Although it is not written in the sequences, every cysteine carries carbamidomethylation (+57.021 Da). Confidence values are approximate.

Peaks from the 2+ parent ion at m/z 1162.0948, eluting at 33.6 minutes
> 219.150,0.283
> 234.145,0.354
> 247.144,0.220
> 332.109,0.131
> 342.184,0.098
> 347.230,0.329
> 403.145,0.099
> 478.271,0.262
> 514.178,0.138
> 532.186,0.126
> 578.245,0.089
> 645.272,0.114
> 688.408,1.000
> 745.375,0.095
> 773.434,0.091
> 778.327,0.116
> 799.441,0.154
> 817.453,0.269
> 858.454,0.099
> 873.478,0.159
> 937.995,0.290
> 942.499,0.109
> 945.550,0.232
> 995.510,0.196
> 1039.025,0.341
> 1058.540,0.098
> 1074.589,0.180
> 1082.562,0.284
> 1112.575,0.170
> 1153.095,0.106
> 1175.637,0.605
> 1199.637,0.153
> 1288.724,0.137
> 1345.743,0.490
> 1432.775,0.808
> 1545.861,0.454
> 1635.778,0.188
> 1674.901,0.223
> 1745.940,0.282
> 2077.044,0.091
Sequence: VFSN(+0.98)EAELSGITEKEPLMLSK
Estimated confidence: 0.99
Chemical formula: C102H167N23O36S
Precursor error: +3.7 ppm
Bond coverage: 17 of 20
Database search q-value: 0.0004
Observed mass: 2322.175 Da
Stretches of unproven order: V1-F2, P16-L17, S20-K21
Annotation: 688.408 = y6; 1432.775 = y13; 1175.637 = y10; 1345.743 = y12; 1545.861 = y14; 234.145 = y2; 1039.025 = y19²⁺; 347.230 = y3; 937.995 = y17²⁺; 219.150 = a2; 1745.940 = y16; 817.453 = y7; 478.271 = y4; 945.550 = y8; 1674.901 = y15; 247.144 = b2; 995.510 = y18²⁺; 1635.778 = b15; 1074.589 = y9; 873.478 = y16²⁺; 799.441 = y7-H2O; 1288.724 = y11; 332.109 = internal-SN(+0.98)E; 778.327 = b7; 1153.095 = prec-H2O²⁺; 403.145 = internal-SN(+0.98)EA; 342.184 = internal-PLM; 2077.044 = y19; 773.434 = y14²⁺; 578.245 = b5

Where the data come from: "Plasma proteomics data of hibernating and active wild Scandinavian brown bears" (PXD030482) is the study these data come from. Organism: Ursus arctos arctos. The sample: material: blood plasma (EDTA); extract: 50K MWCO filter permeate. Proteolysis was carried out with trypsin. Spectra were recorded on Q Exactive HF using HCD fragmentation.